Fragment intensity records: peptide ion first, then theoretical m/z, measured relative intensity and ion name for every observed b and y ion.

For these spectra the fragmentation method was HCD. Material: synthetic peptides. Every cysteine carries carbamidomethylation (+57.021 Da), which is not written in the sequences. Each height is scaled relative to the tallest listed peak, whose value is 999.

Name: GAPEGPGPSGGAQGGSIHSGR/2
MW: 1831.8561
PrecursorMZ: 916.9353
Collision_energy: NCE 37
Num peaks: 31
129.0659 40 b2
175.1190 160 y1
226.1186 140 b3
232.1404 260 y2
319.1725 589 y3
355.1612 50 b4
412.1827 40 b5
456.2314 639 y4
542.2681 60 y12++
566.2569 50 b7
569.3154 110 y5
634.3105 470 y14++
656.3475 160 y6
662.8213 320 y15++
711.3477 999 y16++
713.3689 230 y7
739.8584 689 y17++
770.3904 809 y8
807.3632 40 b10
852.9061 430 y19++
898.4490 420 y9
935.4218 70 b12
969.4861 320 y10
1026.5076 460 y11
1083.5291 829 y12
1170.5610 370 y13
1267.6138 889 y14
1324.6353 629 y15
1421.6880 509 y16
1478.7095 340 y17
1607.7521 120 y18

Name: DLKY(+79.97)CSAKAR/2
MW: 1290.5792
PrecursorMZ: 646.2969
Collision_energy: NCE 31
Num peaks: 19
175.1190 110 y1
229.1183 10 b2
246.1561 110 y2
357.2133 20 b3
374.2510 90 y3
445.2881 60 y4
468.1939 20 y7++
523.7225 110 b8++
532.2413 999 y8++
532.3202 100 y5
588.7834 959 y9++
600.2429 140 b4
692.3508 340 y6
760.2736 50 b5
918.3427 50 b7
935.3805 699 y7
1046.4376 40 b8
1063.4755 140 y8
1117.4747 40 b9

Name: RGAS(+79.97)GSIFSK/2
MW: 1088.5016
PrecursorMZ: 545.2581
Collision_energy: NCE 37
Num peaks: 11
147.1128 649 y1
214.1299 40 b2
234.1448 999 y2
285.1670 30 b3
381.2133 370 y3
452.1653 50 b4
581.3293 40 y5
596.2188 190 b6
638.3508 50 y6
709.3029 140 b7
856.3713 80 b8

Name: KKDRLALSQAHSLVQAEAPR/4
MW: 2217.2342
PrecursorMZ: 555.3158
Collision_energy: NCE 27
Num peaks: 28
129.1022 353 b2++
175.1190 59 y1
272.1717 118 y2
336.1772 118 y6++
343.2088 294 y3
385.7114 59 y7++
416.9106 294 b11+++
445.9212 646 b12+++
472.2514 411 y4
483.6159 470 b13+++
516.6387 529 b14+++
543.2885 999 y5
554.2989 59 y10++
556.3328 176 b10++
559.3250 646 b15+++
583.0040 176 b16+++
616.3464 59 y17+++
624.8622 176 b11++
654.6887 176 y18+++
668.3782 176 b12++
671.3471 823 y6
697.3870 529 y19+++
724.9202 235 b13++
770.4155 411 y7
774.4545 529 b14++
838.4838 176 b15++
883.4996 118 y8
970.5316 118 y9

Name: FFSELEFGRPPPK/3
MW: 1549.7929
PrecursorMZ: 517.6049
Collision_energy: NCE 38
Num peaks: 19
147.1128 80 y1
171.1128 10 y3++
244.1656 170 y2
295.1441 140 b2
341.2183 390 y3
382.1761 10 b3
399.7347 100 y7++
438.2711 579 y4
464.2560 60 y8++
520.7980 100 y9++
585.3193 40 y10++
594.3722 50 y5
628.8353 70 y11++
651.3937 579 y6
798.4621 999 y7
927.5047 819 y8
1040.5887 360 y9
1169.6313 40 y10
1256.6633 30 y11

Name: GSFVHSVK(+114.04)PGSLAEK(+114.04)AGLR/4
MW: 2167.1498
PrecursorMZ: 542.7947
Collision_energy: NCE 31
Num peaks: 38
145.0608 110 b2
175.1190 60 y1
288.2030 30 y2
292.1292 20 b3
329.7034 70 y5++
345.2245 270 y3
391.1976 20 b4
394.2247 30 y6++
404.8947 60 y11+++
416.2616 350 y4
429.7432 90 y7++
461.2456 20 b13+++
478.7511 180 b8++
527.2775 50 b9++
528.2565 80 b5
555.7881 40 b10++
558.3120 40 y10++
593.3271 100 y15+++
599.3042 50 b11++
606.8384 999 y11++
615.2885 60 b6
626.3499 60 y16+++
655.8462 40 b12++
658.3995 170 y5
665.3533 60 b18+++
675.3727 130 y17+++
691.3647 50 b13++
714.3569 140 b7
727.9073 70 y12++
755.8860 40 b14++
787.4421 190 y6
820.9576 60 y14++
858.4792 270 y7
956.4948 80 b8
971.5632 50 y8
1058.5953 30 y9
1115.6167 50 y10
1212.6696 40 y11

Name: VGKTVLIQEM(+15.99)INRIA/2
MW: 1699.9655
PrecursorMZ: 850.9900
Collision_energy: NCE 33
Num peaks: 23
157.0972 30 b2
285.1921 519 b3
359.2401 140 y3
386.2398 969 b4
473.2831 280 y4
485.3082 569 b5
586.3671 160 y5
598.3923 589 b6
671.8736 30 b12++
711.4763 290 b7
733.4025 250 y6
749.9241 150 b13++
772.9451 120 y13++
801.4558 80 y14++
806.4662 80 b14++
839.5349 70 b8
862.4451 330 y7
968.5775 50 b9
990.5037 919 y8
1103.5878 999 y9
1216.6719 839 y10
1315.7402 350 y11
1416.7880 360 y12